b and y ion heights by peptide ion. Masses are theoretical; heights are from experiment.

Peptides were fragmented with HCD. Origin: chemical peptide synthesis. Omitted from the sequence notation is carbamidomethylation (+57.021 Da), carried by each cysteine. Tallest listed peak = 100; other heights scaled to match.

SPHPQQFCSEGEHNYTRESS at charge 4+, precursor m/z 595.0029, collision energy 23
106.050	1	y1
185.092	1	b2
274.135	3	b5^2
290.140	1	y5^2
322.151	5	b3
338.164	21	b6^2
411.698	12	b7^2
428.693	1	y7^2
465.864	3	y12^3
478.226	4	y4
491.714	6	b8^2
497.223	3	y8^2
507.877	1	b13^3
519.207	11	y13^3
535.230	1	b9^2
547.262	10	b5
561.744	1	y9^2
568.230	12	y14^3
579.273	2	y5
590.255	19	y10^2
599.751	1	b10^2
600.246	1	b15^3
610.916	1	y15^3
654.776	16	y11^2
675.321	35	b6
685.954	9	y17^3
685.962	9	b17^3
698.292	100	y12^2
731.640	2	y18^3
742.337	2	y6
757.987	1	b19^3
763.991	1	y19^3
778.308	80	y13^2
822.389	13	b7
851.842	30	y14^2
856.380	4	y7
915.871	2	y15^2
982.420	2	b8
993.438	1	y8
1179.503	1	y10

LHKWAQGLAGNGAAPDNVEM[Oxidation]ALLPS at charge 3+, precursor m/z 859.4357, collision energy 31
106.050	1	y1
203.103	100	y2
251.150	5	b2
316.187	6	y3
636.362	1	b5
652.847	3	b13^2
688.365	7	b14^2
764.420	1	b6
851.426	9	b17^2
900.961	8	b18^2
934.526	1	b8
965.482	8	b19^2
1005.563	1	b9
1039.000	4	b20^2
1074.518	7	b21^2
1131.060	4	b22^2
1187.602	3	b23^2
1304.686	1	b13
1375.723	5	b14

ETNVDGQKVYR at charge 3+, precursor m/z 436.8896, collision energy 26
169.595	1	y2^2
175.119	3	y1
219.129	1	y3^2
231.098	2	b2
283.176	4	y4^2
338.182	9	y2
345.140	1	b3
347.206	1	y5^2
375.716	38	y6^2
433.230	100	y7^2
437.251	13	y3
444.209	1	b4
482.764	28	y8^2
539.786	34	y9^2
559.236	1	b5
565.346	4	y4
590.309	6	y10^2
693.404	1	y5
750.426	2	y6
865.453	4	y7
964.521	1	y8